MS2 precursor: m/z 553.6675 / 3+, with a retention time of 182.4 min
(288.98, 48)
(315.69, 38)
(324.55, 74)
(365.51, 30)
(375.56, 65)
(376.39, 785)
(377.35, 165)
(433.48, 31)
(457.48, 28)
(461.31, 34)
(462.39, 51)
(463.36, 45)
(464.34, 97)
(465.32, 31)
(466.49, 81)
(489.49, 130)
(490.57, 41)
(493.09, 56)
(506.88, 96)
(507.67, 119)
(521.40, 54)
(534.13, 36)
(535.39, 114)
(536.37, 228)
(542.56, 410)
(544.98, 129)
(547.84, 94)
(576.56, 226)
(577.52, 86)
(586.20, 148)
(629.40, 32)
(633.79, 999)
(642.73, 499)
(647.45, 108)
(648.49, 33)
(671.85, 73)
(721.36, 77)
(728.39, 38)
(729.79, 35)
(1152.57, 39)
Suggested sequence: ISVSDLINGIASLK(+229.16) (85%)
Modifications: a TMT 6/10/11-plex tag on K14 | Theoretical neutral mass: 1657.9817 Da | Precursor mass error: -0.6 ppm | Share of listed intensity explained: 75% | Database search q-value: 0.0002 | Order not fixed by the main ion series: I1-I7, N8-I10
Assignments:
ion	m/z
y3^2+	288.98
y4^2+	324.55
y1	376.39
y1 isotope	377.35
y7-H2O^2+	457.48
y7^2+	466.49
y2	489.49
y2 isotope	490.57
b10^2+	506.88
b11^2+	542.56
precursor-H2O^3+	547.84
y3	576.56
y3 isotope	577.52
b12^2+	586.20
y4-H2O	629.40
b13-H2O^2+	633.79
b13^2+	642.73
y4	647.45
y4 isotope	648.49
b7	728.39

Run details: Sample source (organism): Mus musculus. Conditions of this sample: strain: C2C12; material: myoblast cells; treatment: APEX-galectin-1 proximity labeling; extract: streptavidin enrichment of biotinylated proteins. The protein sample was treated with trypsin for digestion. Run on Orbitrap Fusion, fragmented with CID. Low-resolution MS/MS; allow 0.5 m/z on fragment masses.